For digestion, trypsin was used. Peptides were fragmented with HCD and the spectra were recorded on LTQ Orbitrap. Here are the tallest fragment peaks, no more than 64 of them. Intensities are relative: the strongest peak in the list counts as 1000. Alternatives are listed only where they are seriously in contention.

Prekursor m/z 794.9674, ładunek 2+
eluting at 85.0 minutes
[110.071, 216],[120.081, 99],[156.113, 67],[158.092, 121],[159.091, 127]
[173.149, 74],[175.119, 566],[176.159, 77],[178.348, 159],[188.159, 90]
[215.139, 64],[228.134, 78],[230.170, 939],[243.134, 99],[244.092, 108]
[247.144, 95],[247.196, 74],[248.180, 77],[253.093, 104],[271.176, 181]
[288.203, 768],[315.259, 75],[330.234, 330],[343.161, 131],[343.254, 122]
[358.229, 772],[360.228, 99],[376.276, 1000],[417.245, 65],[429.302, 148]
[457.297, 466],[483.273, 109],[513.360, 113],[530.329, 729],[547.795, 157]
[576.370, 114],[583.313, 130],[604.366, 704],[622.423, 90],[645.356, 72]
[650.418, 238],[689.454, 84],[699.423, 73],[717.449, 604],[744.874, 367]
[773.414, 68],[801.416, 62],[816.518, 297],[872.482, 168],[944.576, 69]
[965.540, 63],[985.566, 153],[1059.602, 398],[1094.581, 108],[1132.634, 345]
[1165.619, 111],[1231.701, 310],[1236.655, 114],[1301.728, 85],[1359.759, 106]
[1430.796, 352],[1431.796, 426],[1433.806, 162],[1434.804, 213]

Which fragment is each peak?
immonium F 120.081
y1-NH3 158.092
y1 175.119
internal LE-CO 215.139
internal VQ 228.134
whole tag 230.170
internal LE 243.134
internal QD 244.092
internal VF 247.144
y2-NH3 271.176
y2 288.203
a1 330.234
internal VQD 343.161
b1 358.229
internal VFI 360.228
y3 417.245
a2 429.302
b2 457.297
y4 530.329
a3 576.370
b3 604.366
y5 645.356
a4 689.454
b4 717.449
y6 773.414
b5 816.518
y7 872.482
b6 944.576
y8 985.566
b7 1059.602
y9 1132.634
y10 1231.701
b9 1301.728

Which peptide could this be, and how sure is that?
* [+229.1629]-QVFIVQDLEIR	0.99

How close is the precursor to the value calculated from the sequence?
The error is +1.0 ppm relative to the theoretical m/z of 794.9666.

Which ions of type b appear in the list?
b1, b2, b3, b4, b5, b6, b7 and b9.

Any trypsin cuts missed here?
None were missed.

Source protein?
Autophagy-related protein 2 homolog B (ATG2B, Q96BY7, Homo sapiens), residues 1641 to 1651; the same sequence is also encoded elsewhere (other genes: 1).